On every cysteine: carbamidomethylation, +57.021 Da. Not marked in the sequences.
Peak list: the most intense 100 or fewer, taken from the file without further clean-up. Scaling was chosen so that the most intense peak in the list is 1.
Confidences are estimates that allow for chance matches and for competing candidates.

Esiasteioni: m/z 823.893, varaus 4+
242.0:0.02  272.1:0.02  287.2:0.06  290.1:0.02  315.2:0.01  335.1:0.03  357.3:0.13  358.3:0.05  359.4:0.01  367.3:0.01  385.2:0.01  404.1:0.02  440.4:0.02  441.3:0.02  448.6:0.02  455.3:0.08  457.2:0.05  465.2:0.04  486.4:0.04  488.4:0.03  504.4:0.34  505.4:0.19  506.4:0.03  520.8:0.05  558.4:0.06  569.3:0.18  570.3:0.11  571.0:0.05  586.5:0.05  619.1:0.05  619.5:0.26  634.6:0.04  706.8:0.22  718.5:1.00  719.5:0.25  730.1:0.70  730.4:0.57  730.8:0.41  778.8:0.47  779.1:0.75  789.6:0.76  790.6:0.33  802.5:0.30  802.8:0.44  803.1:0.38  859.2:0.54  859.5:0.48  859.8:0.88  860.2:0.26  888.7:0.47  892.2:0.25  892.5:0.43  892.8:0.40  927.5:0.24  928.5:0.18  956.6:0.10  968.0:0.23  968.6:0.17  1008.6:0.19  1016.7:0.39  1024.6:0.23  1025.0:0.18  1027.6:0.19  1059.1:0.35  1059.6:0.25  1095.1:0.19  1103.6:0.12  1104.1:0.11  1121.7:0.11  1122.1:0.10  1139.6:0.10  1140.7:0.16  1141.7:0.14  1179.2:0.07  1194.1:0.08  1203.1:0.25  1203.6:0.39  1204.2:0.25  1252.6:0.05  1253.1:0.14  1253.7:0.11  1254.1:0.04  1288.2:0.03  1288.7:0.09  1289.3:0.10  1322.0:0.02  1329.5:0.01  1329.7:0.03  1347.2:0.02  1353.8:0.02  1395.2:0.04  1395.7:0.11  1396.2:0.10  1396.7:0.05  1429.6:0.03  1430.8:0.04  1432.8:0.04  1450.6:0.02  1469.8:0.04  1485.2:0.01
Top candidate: DQGPGSESSYAPHFMDDLLSAAGAVAVDFPLK
How sure: 90%
Runners-up: none found
Matched intensity: 35%
Bond coverage: 14 of 31
Observed mass: 3291.543 Da
Stretches of unproven order: D1-G5, S6-Y10, A11-P12, H13-F14, M15-L18, S20-A21, G23-A24, P30-K32
Fragment annotation:
- 357.3: y3
- 455.3: b5
- 486.4: y4-H2O
- 504.4: y4
- 619.5: y5
- 706.8: y20^3+
- 718.5: y6
- 719.5: y6 13C
- 730.8: b14^2+
- 789.6: y7
- 790.6: y7 13C
- 888.7: y8
- 968.0: b18^2+
- 1008.6: b10
- 1016.7: y10
- 1024.6: b19^2+
- 1059.1: y20^2+
- 1103.6: b21^2+
- 1140.7: y12-H2O
- 1194.1: b24-H2O^2+
- 1203.1: b24^2+
- 1252.6: b25^2+
- 1288.2: b26^2+
- 1395.2: b28^2+
- 1432.8: a14

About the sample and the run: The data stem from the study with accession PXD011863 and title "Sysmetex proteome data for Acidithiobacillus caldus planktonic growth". Derived from Acidithiobacillus caldus. The sample: material: planktonic cells. The protease used was trypsin. For these measurements the instrument was LTQ Orbitrap Elite. Low-resolution MS/MS; allow 0.5 m/z on fragment masses.